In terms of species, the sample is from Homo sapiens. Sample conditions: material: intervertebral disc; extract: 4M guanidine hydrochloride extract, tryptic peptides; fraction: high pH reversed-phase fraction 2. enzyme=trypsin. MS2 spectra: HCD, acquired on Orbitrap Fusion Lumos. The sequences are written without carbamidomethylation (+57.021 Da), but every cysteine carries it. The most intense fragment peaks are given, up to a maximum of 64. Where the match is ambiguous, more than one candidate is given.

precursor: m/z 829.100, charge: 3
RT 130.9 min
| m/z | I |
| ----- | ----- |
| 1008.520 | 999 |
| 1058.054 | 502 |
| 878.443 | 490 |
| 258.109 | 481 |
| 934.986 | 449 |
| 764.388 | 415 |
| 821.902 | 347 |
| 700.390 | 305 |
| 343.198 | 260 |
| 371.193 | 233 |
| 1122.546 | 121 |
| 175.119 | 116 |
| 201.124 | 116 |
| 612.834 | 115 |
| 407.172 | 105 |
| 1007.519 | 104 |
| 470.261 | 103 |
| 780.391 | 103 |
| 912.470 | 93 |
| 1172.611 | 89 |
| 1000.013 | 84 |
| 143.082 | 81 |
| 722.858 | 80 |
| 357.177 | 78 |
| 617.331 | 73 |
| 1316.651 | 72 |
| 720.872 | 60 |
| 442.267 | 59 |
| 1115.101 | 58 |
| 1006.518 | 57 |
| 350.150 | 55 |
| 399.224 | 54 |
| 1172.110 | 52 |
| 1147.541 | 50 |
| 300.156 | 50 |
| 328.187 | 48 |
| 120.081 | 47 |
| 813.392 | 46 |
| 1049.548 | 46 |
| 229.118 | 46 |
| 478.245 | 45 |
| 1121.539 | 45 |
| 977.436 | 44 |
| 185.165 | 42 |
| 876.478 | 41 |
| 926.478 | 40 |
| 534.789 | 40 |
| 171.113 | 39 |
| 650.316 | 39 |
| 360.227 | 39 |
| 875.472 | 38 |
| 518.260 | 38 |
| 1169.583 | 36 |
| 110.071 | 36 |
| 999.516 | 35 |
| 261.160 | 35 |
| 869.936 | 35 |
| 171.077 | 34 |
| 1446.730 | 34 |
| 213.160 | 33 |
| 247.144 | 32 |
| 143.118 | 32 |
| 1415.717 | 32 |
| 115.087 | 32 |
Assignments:
y18(2+): 1008.520
y19(2+): 1058.054
y16(2+): 878.443
b3: 258.109
y17(2+): 934.986
y14(2+): 764.388
y15(2+): 821.902
y6: 700.390
a4: 343.198
b4: 371.193
y1: 175.119
int(DI-CO): 201.124
y11(2+): 612.834
b5: 470.261
y8: 912.470
y21(2+)+i: 1172.611
y18-NH3(2+): 1000.013
b2: 143.082
b6: 617.331
y13(2+): 720.872
a5: 442.267
int(ADIV): 399.224
y21(2+): 1172.110
int(ADI): 300.156
int(DIV): 328.187
immonium F: 120.081
y15-NH3(2+): 813.392
y19-NH3(2+): 1049.548
int(DI): 229.118
int(IV-CO): 185.165
y17-NH3(2+): 926.478
y9(2+): 534.789
int(IVF): 360.227
immonium H: 110.071
y18-H2O(2+): 999.516
int(FL): 261.160
y16-NH3(2+): 869.936
int(IV): 213.160
int(VF): 247.144
a2: 115.087
Call: AADIVFLIDSSEGVRPDGFAHIR
Confidence: 99%
Alternatives: none
PTMs: none; Elemental formula: C111H173N31O34; Theoretical neutral mass: 2484.2761 Da; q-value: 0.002; Peptide ends: one end was not made by the enzyme; Order taken from the database: S11-E12, G13-V14, P16-D17, G18-I22